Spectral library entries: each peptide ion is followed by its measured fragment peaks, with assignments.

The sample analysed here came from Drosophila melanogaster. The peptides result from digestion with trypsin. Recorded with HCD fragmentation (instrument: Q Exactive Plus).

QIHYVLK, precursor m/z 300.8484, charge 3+
[63.756:38]
[70.066:12]
[71.086:13]
[72.082:68] "immonium V"
[84.045:24] "immonium Q-17"
[84.081:61] "immonium K-17"
[85.065:8]
[85.102:11]
[86.097:100] "immonium L/I"
[97.170:11]
[110.072:36] "immonium H"
[119.050:8]
[120.081:12]
[129.102:71] "y1-18"
[130.086:43] "y1-17"
[136.076:44] "immonium Y"
[147.113:64] "y1"
[167.105:10]
[173.133:10]
[175.119:7]
[187.001:8]
[197.129:26]
[222.018:8]
[235.144:7]
[242.186:7] "y2-18"
[260.197:31] "y2"
[282.052:14]
[283.175:11]
[285.008:7]
[294.845:23] "precursor-18(3+)"
[298.171:8]
[298.663:37]
[330.198:27] "y5(2+)"
[334.188:7]
[359.265:11] "y3"
[361.198:11] "b3-18"
[362.182:37] "b3-17"
[497.251:14]
[525.246:22] "b4-17"
[624.317:11] "b5-17"
Estimated confidence: 0.99

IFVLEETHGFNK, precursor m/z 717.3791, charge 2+
[110.072:20] "immonium H"
[120.081:30] "immonium F"
[129.103:12] "y1-18"
[130.087:4] "y1-17"
[136.076:5]
[147.113:13] "y1"
[157.134:4]
[175.119:4]
[185.129:5]
[185.165:8] "internal-VL-28"
[213.160:7] "internal-VL"
[214.155:5]
[219.150:8] "internal-FV-28"
[233.165:67] "a2"
[243.135:5] "internal-LE"
[247.144:8] "internal-FV"
[261.160:100] "b2"
[360.228:31] "b3"
[424.201:13]
[465.246:12] "y4"
[537.765:14] "y9(2+)"
[573.785:6]
[587.299:24] "b10(2+)"
[602.306:12] "y5"
[660.833:17] "y11(2+)"
[675.851:5]
[703.352:11] "y6"
[707.851:5]
[795.370:5]
[814.377:6] "y7-18"
[832.395:14] "y7"
[896.422:16]
[943.427:8] "y8-18"
[961.437:37] "y8"
[1009.506:9]
[1057.499:4] "y9-17"
[1074.522:50] "y9"
[1156.565:5] "y10-17"
[1173.591:42] "b10"
[1320.660:5] "y11"
Estimated confidence: 0.90

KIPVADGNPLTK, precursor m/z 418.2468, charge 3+
[87.056:14] "immonium N"
[88.040:14] "immonium D"
[97.169:9]
[110.072:8]
[120.081:100]
[129.102:80] "y1-18"
[130.086:11] "y1-17"
[143.118:14]
[147.113:28] "y1"
[169.134:17]
[171.113:11]
[181.134:9]
[183.113:10]
[185.165:8]
[187.071:10]
[197.129:15]
[205.660:15]
[229.652:26] "y4(2+)"
[233.165:12]
[242.187:10] "b2"
[248.161:20] "y2"
[269.648:13]
[339.239:12] "b3"
[383.193:11] "internal-PVAD"
[397.219:14]
[410.312:8] "a4"
[421.225:36]
[421.281:10] "b4-17"
[438.308:32] "b4"
[446.754:17]
[457.277:14]
[458.298:59] "y4"
[521.285:14]
[531.807:10]
[575.249:15]
[629.362:20] "y6"
[722.318:11]
[744.390:29] "y7"
[793.433:11]
[815.429:9] "y8"
Estimated confidence: 0.99

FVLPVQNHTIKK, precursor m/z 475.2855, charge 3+
[101.071:7] "immonium Q"
[110.072:21] "immonium H"
[120.081:100] "immonium F"
[129.102:57] "y1-18"
[130.086:11] "y1-17"
[136.076:17]
[147.113:23] "y1"
[169.134:17] "internal-PV-28"
[173.129:13]
[175.119:11]
[183.149:6]
[185.165:11]
[197.129:12] "internal-PV"
[199.181:9]
[201.124:6]
[215.139:6] "internal-TI"
[219.149:85] "a2"
[244.166:6]
[247.144:52] "b2"
[275.208:8] "y2"
[353.671:6]
[378.171:12]
[419.215:12]
[459.760:7]
[466.217:10]
[484.287:6] "y8(2+)"
[523.811:8] "y9-18(2+)"
[524.304:8] "y9-17(2+)"
[532.814:90] "y9(2+)"
[558.300:29]
[580.352:8] "y10-18(2+)"
[589.356:51] "y10(2+)"
[692.301:10]
[722.350:7]
[740.444:7] "y6"
[747.415:6]
[790.421:7]
[820.361:6]
[868.501:11] "y7"
[967.566:7] "y8"
Estimated confidence: 0.99